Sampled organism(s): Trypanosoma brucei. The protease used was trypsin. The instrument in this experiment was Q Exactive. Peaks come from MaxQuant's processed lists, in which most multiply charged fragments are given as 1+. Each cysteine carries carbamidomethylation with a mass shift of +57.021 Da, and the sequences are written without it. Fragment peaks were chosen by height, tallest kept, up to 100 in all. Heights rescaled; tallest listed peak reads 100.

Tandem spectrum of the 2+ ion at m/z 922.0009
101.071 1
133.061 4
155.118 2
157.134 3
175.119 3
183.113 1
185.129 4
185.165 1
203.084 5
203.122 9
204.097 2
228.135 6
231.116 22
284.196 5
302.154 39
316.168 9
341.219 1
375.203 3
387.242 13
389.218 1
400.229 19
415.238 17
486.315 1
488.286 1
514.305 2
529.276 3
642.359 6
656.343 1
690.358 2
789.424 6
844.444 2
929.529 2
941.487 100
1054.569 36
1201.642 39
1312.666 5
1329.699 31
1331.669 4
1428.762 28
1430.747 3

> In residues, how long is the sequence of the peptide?
It has 17 residues.

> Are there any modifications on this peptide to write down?
Modifications to report: none.

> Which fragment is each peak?
immonium Q = 101.07, internal AI-CO = 157.13, y1 = 175.12, internal AI = 185.13, internal MA = 203.08, a2 = 203.12, internal VQ = 228.14, b2 = 231.12, internal AIV = 284.20, b3 = 302.15, internal MAI = 316.17, internal IVQ = 341.22, internal VQF = 375.20, a4 = 387.24, internal QFL = 389.22, y4 = 400.23, b4 = 415.24, internal IVQF = 488.29, b5 = 514.31, y5 = 529.28, b6 = 642.36, y12-H2O^2+ = 656.34, b7 = 789.42, y8 = 844.44, y9 = 941.49, y10 = 1054.57, b11 = 1201.64, y12-NH3 = 1312.67, y12 = 1329.70, y13 = 1428.76

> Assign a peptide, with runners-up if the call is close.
{"VMAIVQFLPMALEGPAR": 0.99}

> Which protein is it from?
Gim5A protein (Tb09.211.2730, Q38DN1), residues 18 to 34 (other genes whose proteins hold it: 1).